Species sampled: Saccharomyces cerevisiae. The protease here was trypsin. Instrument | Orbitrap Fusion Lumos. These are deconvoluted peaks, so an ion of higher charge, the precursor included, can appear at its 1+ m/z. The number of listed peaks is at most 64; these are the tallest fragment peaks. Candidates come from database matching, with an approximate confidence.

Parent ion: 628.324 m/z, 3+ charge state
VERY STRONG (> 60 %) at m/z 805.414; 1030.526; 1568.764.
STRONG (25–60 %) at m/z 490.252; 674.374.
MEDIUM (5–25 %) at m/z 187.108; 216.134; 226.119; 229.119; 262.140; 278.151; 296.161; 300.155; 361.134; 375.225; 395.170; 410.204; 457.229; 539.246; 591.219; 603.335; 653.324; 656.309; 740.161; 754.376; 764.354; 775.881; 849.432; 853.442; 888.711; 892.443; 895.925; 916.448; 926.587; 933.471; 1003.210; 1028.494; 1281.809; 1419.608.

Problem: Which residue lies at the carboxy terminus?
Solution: Lysine, written K.

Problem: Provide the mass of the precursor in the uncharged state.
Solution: First m/z − 1.00728, then × 3: 1881.950 Da.

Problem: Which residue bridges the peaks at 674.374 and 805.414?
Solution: The gap is 131.040, which matches methionine (M), residue mass 131.040.

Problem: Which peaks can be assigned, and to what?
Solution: b2 = 187.108, internal SK = 216.134, internal PQ = 226.119, internal LD = 229.119, y2 = 262.140, internal PPT-18 = 278.151, internal PPT = 296.161, internal ALD = 300.155, y3 = 375.225, internal PPTN = 410.204, internal LDLD = 457.229, y4 = 490.252, internal PPTNE = 539.246, y5 = 603.335, internal PQMALD = 656.309, y6 = 674.374, y14-18(2+) = 775.881, y7 = 805.414, b8 = 853.442, y16(2+) = 892.443, y8-17 = 916.448, y8 = 933.471, y9 = 1030.526, y14 = 1568.764

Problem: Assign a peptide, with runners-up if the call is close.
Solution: VSKPPTNEPQMALDLDK
Est. probability: 99%

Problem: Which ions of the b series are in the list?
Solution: b2 and b8.

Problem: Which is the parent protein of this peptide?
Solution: Coatomer subunit zeta (RET3, P53600), residues 152 to 168.